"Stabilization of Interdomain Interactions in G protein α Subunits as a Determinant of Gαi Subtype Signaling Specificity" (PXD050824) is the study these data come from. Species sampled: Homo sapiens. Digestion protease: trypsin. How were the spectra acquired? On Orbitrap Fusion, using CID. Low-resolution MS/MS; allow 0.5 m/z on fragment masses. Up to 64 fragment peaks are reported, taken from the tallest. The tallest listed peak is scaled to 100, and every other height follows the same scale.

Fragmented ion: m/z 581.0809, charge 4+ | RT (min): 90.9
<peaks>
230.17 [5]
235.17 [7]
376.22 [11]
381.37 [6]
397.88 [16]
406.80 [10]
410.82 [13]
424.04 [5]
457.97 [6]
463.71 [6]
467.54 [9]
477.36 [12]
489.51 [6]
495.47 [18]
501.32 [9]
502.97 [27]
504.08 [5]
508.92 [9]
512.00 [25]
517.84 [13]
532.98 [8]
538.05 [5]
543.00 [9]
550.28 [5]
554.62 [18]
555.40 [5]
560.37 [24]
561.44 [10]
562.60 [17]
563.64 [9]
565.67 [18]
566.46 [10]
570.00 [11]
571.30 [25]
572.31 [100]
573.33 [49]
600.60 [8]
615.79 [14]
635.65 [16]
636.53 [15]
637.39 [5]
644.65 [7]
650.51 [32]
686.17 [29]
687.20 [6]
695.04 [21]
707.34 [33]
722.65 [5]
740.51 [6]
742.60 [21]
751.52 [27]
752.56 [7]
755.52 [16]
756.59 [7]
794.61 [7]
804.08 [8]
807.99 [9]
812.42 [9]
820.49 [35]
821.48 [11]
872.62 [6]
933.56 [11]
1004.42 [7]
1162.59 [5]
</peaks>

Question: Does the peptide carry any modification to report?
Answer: Yes. Modification entry: a TMT 6/10/11-plex tag on the N-terminus and a TMT 6/10/11-plex tag on K16.

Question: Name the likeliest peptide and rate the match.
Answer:
* [+229.1629]-SNEFIITQHPLPHTTK[+229.1629]	0.99

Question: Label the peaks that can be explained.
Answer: 376.22 = y1 +K[+229.1629]; 477.36 = y2 +T; 812.42 = y5 +PHT; 406.80 = y5²⁺; 512.00 = y7²⁺ +PL; 644.65 = y9²⁺ +QH; 695.04 = y10²⁺ +T; 751.52 = y11²⁺ +I; 807.99 = y12²⁺ +I; 707.34 = b4; 820.49 = b5 +I; 933.56 = b6 +I; 1162.59 = b8 +TQ; 650.51 = b9²⁺ +H; 755.52 = b11²⁺ +PL; 804.08 = b12²⁺ +P; 794.61 = y5-H2O; 742.60 = y11-H2O²⁺; 560.37 = b3 or y3-H2O; 821.48 = b5 isotope

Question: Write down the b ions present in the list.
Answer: b4, b5, b6, b8, b9, b11 and b12.

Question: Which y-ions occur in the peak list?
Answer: y1, y2, y5, y7, y9, y10, y11 and y12.

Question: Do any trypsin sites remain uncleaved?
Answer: No.